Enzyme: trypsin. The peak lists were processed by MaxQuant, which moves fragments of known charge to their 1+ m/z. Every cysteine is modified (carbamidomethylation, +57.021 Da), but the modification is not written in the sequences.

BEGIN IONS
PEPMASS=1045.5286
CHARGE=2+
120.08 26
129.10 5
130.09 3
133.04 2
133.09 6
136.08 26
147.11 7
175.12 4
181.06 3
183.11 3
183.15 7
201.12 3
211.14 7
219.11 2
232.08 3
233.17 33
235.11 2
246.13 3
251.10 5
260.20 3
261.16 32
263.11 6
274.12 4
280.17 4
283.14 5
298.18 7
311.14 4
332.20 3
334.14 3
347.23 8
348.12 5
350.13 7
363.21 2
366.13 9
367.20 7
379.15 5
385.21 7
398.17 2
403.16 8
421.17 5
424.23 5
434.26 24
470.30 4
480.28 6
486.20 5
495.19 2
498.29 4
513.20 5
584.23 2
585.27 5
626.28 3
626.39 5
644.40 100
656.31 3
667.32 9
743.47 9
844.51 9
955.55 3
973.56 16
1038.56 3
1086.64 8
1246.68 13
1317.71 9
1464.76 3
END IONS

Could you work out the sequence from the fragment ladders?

For precursor m/z 1045.5286 and charge 2+: neutral mass 2089.043 Da.

y ions read from the C-terminal end; the starting point is water plus a proton (19.018):
y1 147.11: +128.09 = K
y2 260.20: +113.09 = L/I
y3 347.23: +87.03 = S
y4 434.26: +87.03 = S
y6 644.40: +210.14 = a gap that may be L/I + P (this step gives no order)
y7 743.47: +99.07 = V
y8 844.51: +101.04 = T
y9 973.56: +129.05 = E
y10 1086.64: +113.08 = L/I
y11 1246.68: +160.04 = C(+57.02)
y12 1317.71: +71.03 = A
MH+ exceeds the last y ion by 772.34, corresponding to an unresolved gap

b ladder as read from the N-terminus, with a proton (1.007) as the base:
b2 261.16: +260.15 = a gap that may be F + L/I (this step gives no order)
b3 424.23: +163.07 = Y
b5 626.28: +202.05 = a gap that may be D + S (this step gives no order)

b 626.28 plus y 1317.71 differs from the neutral mass plus two protons by 147.07 = F

That gives {260.15}Y{202.05}FACLETV{210.14}SSLK; these steps do not settle the rest. Read L as L or I.

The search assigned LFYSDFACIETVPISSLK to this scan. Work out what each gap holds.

The gap of 260.15 is LF, calculated 260.152.
The gap of 202.05 is SD, calculated 202.059.
The gap of 210.14 is PI, calculated 210.137.
Calculated mass 2089.044 Da; observed 2089.043 Da.

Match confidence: very high
Fragment annotation: y1 = 147.11; y2 = 260.20; y3 = 347.23; y4 = 434.26; y6 = 644.40; y7 = 743.47; y8 = 844.51; y9 = 973.56; y10 = 1086.64; y11 = 1246.68; y12 = 1317.71; b2 = 261.16; b3 = 424.23; b5 = 626.28; y1-NH3 = 130.09; y6-H2O = 626.39; y9-H2O = 955.55; a2 = 233.17; int(TV-H2O) = 183.11; int(PI-CO) = 183.15; int(TV) = 201.12; int(PI) = 211.14; int(FA) = 219.11; int(AC) = 232.08; int(CI-CO) = 246.13; int(YS) = 251.10; int(CI) = 274.12; int(TVP-H2O) = 280.17; int(FY-CO) = 283.14; int(TVP) = 298.18; int(FY) = 311.14; int(DFA) = 334.14; int(YSD-H2O) = 348.12; int(SDF) = 350.13; int(YSD) = 366.13; int(PISS) = 385.21; int(FYS) = 398.17; int(CIE) = 403.16; int(SDFA) = 421.17; int(PISSL) = 498.29; int(FYSD) = 513.20; F immonium = 120.08; Y immonium = 136.08